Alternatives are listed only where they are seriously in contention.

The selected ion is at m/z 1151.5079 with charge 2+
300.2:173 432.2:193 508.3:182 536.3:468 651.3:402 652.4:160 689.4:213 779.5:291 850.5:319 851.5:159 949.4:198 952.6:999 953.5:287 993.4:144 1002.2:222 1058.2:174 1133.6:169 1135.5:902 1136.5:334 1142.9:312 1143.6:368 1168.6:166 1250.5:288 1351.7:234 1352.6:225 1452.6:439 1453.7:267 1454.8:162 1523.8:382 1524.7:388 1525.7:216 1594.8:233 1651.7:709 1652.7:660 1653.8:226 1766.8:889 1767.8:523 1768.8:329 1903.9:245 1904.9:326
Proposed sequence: LGEVHDGAATTDWMEQEQER 99%
Chemical formula: C95H144N28O37S
Theoretical neutral mass: 2300.9968 Da
Intensity explained: 83%
Bonds covered: 13 of 19
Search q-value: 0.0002
Peaks accounted for:
mz,ion
300.2,b3
432.2,y3
508.3,a5
536.3,b5
651.3,b6
652.4,b6 13C
689.4,y5
779.5,b8
850.5,b9
851.5,b9 13C
949.4,y7
952.6,y16++
1002.2,y17++
1135.5,y8
1136.5,y8 13C
1142.9,p-H2O++
1250.5,y9
1351.7,y10
1352.6,y10 13C
1452.6,y11
1453.7,y11 13C
1523.8,y12
1524.7,y12 13C
1594.8,y13
1651.7,y14
1652.7,y14 13C
1766.8,y15
1767.8,y15 13C
1903.9,y16
1904.9,y16 13C

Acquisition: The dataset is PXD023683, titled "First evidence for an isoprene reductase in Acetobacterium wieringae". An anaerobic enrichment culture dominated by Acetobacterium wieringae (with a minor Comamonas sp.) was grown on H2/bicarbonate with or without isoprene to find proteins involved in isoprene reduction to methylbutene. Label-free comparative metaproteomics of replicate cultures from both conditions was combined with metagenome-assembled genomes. Pooled cell aggregates bead-beaten, 30 kDa filter washed, FASP with DTT/iodoacetamide and trypsin; nanoLC C18 30 min gradient, Orbitrap Fusion Lumos positive ESI data-dependent acquisition, label-free. Sample details: organism: enrichment culture (Acetobacterium wieringae and Comamonas sp.); material: cells; medium: H2/bicarbonate minimal medium; treatment: no isoprene; time: 10 days. Protein digestion was performed with trypsin. Fragmentation was carried out by HCD, with Orbitrap Fusion Lumos as the instrument. Fragment masses are of low resolution, good to about 0.5 m/z.